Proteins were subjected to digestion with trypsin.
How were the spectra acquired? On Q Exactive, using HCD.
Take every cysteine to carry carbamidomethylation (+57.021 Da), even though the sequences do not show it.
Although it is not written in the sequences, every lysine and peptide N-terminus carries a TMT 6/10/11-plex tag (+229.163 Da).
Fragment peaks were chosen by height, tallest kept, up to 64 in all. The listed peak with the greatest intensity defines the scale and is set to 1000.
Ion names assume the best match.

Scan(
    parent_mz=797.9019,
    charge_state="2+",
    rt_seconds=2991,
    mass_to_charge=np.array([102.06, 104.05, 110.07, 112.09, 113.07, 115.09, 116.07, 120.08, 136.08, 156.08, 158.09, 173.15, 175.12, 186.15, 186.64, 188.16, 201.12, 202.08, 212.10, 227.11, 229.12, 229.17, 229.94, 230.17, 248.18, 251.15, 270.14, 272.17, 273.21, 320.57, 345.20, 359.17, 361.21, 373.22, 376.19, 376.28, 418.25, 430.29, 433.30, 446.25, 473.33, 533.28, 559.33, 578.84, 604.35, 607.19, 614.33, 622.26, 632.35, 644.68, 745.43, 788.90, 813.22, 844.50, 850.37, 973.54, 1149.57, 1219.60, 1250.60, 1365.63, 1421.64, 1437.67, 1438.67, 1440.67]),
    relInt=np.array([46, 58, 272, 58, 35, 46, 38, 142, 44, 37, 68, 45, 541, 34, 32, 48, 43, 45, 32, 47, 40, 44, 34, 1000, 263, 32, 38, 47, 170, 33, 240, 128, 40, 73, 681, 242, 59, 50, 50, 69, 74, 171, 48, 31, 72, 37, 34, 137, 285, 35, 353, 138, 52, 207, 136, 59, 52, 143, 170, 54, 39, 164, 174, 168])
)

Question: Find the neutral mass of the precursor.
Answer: The value is 1593.789 Da, the product of (m/z − 1.00728) and 2.

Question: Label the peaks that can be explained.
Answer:
  175.12 y_1
  376.19 y_3
  622.26 y_5
  850.37 y_7
  1149.57 y_10
  1250.60 y_11
  345.20 b_1
  446.25 b_2
  533.28 b_3
  632.35 b_4
  745.43 b_5
  844.50 b_6
  973.54 b_7
  1219.60 b_9
  158.09 y_1-NH3
  359.17 y_3-NH3
  614.33 b_4-H2O
  418.25 a_2
  604.35 a_4
  788.90 prec-H2O^2+
  201.12 int. VE-CO
  202.08 int. NS
  229.12 int. VE
  102.06 immonium E
  104.05 immonium M
  112.09 immonium R-NH3
  230.17 whole tag

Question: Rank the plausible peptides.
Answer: {"DTSVIVEMDNSR": "99%"}

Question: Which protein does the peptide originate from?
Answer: Keratin 5 (LOC100692901, I3JRJ3), residues 319 to 330; the same sequence is also encoded elsewhere (other genes: 2).

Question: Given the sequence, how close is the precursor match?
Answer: Using the theoretical m/z of 797.9008, one obtains an error of +1.3 ppm.

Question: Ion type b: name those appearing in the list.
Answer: b1, b2, b3, b4, b5, b6, b7 and b9.